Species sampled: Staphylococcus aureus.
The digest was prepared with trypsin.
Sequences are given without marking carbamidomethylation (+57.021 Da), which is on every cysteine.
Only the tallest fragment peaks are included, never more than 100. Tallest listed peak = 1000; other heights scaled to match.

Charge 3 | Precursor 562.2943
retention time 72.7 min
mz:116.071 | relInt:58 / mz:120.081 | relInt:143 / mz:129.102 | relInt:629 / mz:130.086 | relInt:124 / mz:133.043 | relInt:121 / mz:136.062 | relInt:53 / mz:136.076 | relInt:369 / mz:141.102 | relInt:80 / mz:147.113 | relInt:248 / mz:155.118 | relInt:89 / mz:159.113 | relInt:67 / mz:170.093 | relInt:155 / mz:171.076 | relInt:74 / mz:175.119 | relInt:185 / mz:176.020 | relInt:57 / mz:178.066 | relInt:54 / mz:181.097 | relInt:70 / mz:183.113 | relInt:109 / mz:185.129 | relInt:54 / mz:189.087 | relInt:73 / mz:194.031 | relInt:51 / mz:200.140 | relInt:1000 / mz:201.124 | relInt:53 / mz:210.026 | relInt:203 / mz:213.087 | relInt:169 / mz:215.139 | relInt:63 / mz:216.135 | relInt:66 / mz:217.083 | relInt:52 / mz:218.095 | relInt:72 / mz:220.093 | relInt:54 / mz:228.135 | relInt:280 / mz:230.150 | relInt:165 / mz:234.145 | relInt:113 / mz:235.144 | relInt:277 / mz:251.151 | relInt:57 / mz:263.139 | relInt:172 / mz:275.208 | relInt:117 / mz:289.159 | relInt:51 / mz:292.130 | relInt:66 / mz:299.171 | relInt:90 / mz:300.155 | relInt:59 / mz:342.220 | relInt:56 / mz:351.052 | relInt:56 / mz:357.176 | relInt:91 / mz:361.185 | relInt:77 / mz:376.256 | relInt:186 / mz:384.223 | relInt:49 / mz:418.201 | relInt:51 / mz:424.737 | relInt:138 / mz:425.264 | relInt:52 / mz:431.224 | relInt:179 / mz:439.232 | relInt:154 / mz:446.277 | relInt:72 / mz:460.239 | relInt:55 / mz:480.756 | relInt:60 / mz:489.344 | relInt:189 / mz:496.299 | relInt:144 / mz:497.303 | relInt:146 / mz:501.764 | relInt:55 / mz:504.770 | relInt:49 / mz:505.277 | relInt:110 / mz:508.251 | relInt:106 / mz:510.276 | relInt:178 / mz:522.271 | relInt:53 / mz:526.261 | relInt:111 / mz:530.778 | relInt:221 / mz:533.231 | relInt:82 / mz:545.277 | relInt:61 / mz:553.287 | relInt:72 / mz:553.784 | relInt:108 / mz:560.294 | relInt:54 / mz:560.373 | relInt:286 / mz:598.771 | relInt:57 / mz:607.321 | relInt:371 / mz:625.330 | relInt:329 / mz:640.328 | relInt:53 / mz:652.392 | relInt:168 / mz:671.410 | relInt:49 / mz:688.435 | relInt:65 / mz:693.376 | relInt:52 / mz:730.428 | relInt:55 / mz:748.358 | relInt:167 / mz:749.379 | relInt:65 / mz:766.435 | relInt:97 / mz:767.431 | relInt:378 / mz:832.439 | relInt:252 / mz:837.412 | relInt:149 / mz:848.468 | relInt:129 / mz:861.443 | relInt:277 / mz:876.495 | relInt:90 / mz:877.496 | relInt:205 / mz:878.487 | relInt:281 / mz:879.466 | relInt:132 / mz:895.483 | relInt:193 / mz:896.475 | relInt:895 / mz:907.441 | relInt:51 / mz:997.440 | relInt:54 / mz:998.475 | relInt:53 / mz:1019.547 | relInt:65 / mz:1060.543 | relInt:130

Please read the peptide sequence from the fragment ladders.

The uncharged mass of the precursor at m/z 562.2943 (3+) is 1683.861 Da.

Take water plus a proton (19.018) as the start and read the y series from the C-terminus:
y1 147.113: +128.095 = K
y2 275.208: +128.095 = K
y3 376.256: +101.048 = T
y4 489.344: +113.088 = L/I
y5 560.373: +71.029 = A
y6 688.435: +128.062 = Q
y7 848.468: +160.033 = C(+57.02)
y9 1060.543: +212.075 = maybe D + P; order not shown
Last y -> MH+ (whole peptide): 624.33 = a gap of unknown composition

b ions read from the N-terminal end; the starting point is a proton (1.007):
b2 189.087: +188.080 = maybe G + M, or S + T; order not shown
b4 439.232: +250.145 = maybe H + L/I; order not shown
b5 526.261: +87.029 = S
b6 625.330: +99.069 = V
b8 837.412: +212.082 = maybe D + P; order not shown
b9 997.440: +160.028 = C(+57.02)

The steps fix {188.080}{250.145}SV{212.082}CQALTKK, where a mass stands for residues that they leave open. Each L may be isoleucine.

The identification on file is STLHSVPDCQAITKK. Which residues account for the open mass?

ST accounts for the 188.080 gap (calc. 188.080).
LH accounts for the 250.145 gap (calc. 250.143).
PD accounts for the 212.082 gap (calc. 212.080).
Calculated mass 1683.861 Da; observed 1683.861 Da.

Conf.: 0.99
Fragment assignments: {"129.102": "y1-18", "130.086": "y1-17", "133.043": "Imm-C(cam)", "147.113": "y1", "171.076": "b2-18", "189.087": "b2", "275.208": "y2", "376.256": "y3", "424.737": "y7(2+)", "439.232": "b4", "489.344": "y4", "508.251": "b5-18", "522.271": "y9-17(2+)", "526.261": "b5", "530.778": "y9(2+)", "560.373": "y5", "598.771": "b11(2+)", "607.321": "b6-18", "625.330": "b6", "671.410": "y6-17", "688.435": "y6", "837.412": "b8", "848.468": "y7", "997.440": "b9", "1060.543": "y9"}
Probably co-isolated: NIENGVAHIR, 2+, precursor 561.81. Ions: y1 175.119, b2 228.135, b3 357.176, y3 425.264, y4 496.299, y6 652.392, y7 766.435